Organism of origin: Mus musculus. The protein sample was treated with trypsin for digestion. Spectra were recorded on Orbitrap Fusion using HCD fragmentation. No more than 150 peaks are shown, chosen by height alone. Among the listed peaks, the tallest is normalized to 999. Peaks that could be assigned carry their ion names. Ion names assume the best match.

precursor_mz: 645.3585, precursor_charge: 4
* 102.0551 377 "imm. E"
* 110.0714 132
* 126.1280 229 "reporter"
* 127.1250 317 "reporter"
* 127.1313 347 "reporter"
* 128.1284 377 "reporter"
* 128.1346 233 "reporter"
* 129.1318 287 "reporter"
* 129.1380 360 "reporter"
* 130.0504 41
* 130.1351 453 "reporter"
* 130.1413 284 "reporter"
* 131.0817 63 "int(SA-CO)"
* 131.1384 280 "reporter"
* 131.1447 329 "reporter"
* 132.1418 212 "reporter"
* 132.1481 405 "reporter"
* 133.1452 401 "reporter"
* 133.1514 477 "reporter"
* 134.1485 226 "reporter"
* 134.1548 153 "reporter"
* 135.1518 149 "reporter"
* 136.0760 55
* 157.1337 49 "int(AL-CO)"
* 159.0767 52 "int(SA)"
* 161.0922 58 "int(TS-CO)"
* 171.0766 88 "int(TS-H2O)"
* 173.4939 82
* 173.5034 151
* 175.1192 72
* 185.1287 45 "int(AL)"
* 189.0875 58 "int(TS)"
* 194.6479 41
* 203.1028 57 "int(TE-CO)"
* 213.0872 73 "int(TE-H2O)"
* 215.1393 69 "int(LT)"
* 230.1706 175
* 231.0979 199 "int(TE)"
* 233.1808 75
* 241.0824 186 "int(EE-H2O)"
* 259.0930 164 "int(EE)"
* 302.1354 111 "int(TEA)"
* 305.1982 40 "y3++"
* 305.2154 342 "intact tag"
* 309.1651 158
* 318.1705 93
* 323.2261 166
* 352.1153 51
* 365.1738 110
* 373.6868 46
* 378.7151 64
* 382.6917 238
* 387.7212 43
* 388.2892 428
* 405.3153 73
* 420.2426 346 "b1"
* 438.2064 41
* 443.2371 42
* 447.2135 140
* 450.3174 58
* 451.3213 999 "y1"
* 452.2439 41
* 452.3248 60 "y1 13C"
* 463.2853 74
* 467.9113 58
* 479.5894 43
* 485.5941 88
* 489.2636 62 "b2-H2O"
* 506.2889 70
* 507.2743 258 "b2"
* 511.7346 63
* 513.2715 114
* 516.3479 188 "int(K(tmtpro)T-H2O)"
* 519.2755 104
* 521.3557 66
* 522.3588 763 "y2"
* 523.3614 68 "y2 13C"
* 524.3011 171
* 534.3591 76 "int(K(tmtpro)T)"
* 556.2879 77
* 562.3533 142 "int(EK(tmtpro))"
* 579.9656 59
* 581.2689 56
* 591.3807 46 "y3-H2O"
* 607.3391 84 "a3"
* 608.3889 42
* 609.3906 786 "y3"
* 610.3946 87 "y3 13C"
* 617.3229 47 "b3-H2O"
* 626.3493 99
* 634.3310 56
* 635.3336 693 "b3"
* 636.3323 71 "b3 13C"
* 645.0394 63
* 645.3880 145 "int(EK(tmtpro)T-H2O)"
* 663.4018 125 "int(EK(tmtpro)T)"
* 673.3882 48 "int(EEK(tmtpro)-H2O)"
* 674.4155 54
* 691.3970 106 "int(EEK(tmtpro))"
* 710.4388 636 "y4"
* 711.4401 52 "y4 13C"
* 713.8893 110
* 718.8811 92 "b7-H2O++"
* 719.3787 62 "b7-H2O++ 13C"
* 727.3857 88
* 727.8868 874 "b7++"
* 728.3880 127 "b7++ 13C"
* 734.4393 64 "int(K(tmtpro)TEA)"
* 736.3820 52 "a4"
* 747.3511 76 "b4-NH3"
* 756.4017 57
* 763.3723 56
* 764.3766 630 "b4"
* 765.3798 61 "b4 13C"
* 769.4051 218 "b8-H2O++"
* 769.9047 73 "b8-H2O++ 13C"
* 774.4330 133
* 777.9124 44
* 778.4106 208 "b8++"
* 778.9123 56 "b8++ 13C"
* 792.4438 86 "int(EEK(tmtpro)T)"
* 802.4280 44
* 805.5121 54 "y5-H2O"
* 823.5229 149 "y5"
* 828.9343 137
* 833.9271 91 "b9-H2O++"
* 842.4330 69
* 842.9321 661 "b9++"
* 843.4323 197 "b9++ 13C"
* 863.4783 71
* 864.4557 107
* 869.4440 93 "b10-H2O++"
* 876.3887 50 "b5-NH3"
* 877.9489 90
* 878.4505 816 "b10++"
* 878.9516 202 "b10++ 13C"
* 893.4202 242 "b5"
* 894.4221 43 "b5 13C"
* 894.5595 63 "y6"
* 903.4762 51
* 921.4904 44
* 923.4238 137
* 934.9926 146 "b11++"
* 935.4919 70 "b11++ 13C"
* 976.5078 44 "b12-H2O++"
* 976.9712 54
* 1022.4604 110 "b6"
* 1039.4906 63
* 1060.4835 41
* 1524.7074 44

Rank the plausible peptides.
(tmtpro)-DSQEEEK(tmtpro)TEALTSAK(tmtpro), 0.99